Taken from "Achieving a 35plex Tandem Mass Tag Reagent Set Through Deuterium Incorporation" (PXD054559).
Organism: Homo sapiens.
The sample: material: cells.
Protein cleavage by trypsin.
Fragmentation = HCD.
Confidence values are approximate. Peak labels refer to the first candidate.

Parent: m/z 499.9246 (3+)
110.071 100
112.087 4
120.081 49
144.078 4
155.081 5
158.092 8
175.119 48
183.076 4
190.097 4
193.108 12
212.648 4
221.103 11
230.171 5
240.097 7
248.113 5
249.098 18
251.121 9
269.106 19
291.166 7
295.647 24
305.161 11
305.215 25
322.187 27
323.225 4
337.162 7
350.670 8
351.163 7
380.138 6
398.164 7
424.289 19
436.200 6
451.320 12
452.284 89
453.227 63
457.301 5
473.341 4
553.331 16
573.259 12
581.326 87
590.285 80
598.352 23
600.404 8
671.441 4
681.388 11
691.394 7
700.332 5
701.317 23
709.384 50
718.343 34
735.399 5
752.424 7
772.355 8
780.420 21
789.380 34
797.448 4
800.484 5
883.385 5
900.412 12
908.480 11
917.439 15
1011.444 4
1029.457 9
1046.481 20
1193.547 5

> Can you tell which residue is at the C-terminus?
That is arginine (R).

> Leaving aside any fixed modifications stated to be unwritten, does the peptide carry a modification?
Yes. To report: a TMTpro tag on the N-terminus.

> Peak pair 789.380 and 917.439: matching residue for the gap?
They sit 128.059 apart, and that matches glutamine (Q) (residue mass 128.059).

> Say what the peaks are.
{"y(1)": 175.119, "y(2)": 322.187, "y(3)": 453.227, "y(4)": 590.285, "y(4)^2+": 295.647, "y(5)": 718.343, "y(6)": 789.380, "y(7)": 917.439, "y(8)": 1046.481, "b(1)": 452.284, "b(2)": 581.326, "b(3)": 709.384, "b(4)": 780.420, "b(5)": 908.480, "y(1)-NH3": 158.092, "y(2)-NH3": 305.161, "y(3)-NH3": 436.200, "y(4)-NH3": 573.259, "y(5)-NH3": 701.317, "y(5)-NH3^2+": 351.163, "y(6)-NH3": 772.355, "y(7)-NH3": 900.412, "y(8)-NH3": 1029.457, "a(1)": 424.289, "a(2)": 553.331, "a(3)": 681.388, "a(4)": 752.424, "int. HM": 269.106, "int. AQH": 337.162, "H immonium": 110.071, "R-NH3 immonium": 112.087, "F immonium": 120.081, "intact tag": 305.215}

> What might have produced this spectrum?
(tmtpro)-FEQAQHMFR
Estimated probability: 0.99